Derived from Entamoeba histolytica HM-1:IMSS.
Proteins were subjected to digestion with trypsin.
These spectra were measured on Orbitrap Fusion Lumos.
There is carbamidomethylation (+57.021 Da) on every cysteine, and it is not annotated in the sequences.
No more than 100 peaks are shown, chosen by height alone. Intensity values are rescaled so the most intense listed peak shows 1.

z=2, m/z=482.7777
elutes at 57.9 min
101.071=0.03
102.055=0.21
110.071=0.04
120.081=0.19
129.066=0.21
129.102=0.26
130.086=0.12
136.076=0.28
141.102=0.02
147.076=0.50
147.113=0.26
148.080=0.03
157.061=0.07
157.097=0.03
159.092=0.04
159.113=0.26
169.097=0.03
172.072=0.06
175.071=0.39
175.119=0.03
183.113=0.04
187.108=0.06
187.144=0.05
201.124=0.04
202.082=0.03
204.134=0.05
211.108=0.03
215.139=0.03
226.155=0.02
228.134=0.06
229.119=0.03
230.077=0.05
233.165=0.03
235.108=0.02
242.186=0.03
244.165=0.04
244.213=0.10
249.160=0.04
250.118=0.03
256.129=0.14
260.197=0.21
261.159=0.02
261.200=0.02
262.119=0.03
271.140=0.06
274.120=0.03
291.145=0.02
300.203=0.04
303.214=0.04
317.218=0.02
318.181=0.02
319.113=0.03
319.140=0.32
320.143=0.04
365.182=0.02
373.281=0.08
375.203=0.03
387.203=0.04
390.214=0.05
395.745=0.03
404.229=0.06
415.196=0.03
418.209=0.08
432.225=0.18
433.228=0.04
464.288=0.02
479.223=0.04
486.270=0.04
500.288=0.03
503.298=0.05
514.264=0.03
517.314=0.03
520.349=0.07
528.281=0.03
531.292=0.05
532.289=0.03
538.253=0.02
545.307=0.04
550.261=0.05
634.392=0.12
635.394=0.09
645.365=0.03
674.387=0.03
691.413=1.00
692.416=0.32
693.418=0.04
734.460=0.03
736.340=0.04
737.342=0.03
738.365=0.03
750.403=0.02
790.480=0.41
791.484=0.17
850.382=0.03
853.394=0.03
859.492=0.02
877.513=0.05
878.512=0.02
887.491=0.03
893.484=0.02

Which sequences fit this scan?
SSVGNFILK (confidence 0.99)

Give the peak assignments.
147.113 is y1 +K; 260.197 is y2 +L; 373.281 is y3 +I; 520.349 is y4 +F; 634.392 is y5 +N; 691.413 is y6 +G; 790.480 is y7 +V; 395.745 is y7^2+; 877.513 is y8 +S; 175.071 is b2 +SS; 129.102 is y1-18; 130.086 is y1-17; 242.186 is y2-18; 674.387 is y6-17; 157.061 is b2-18; 256.129 is b3-18; 147.076 is a2; 157.097 is int VG; 159.113 is int SV-28; 169.097 is int SV-18; 172.072 is int GN; 187.108 is int SV; 233.165 is int FI-28; 261.159 is int FI; 262.119 is int NF; 271.140 is int VGN; 319.140 is int GNF; 375.203 is int NFI; 418.209 is int VGNF; 432.225 is int GNFI; 120.081 is F immonium; 148.080 is a2 13C; 261.200 is y2 13C; 320.143 is int GNF 13C; 433.228 is int GNFI 13C; 635.394 is y5 13C; 692.416 is y6 13C; 693.418 is y6 13C2; 791.484 is y7 13C; 878.512 is y8 13C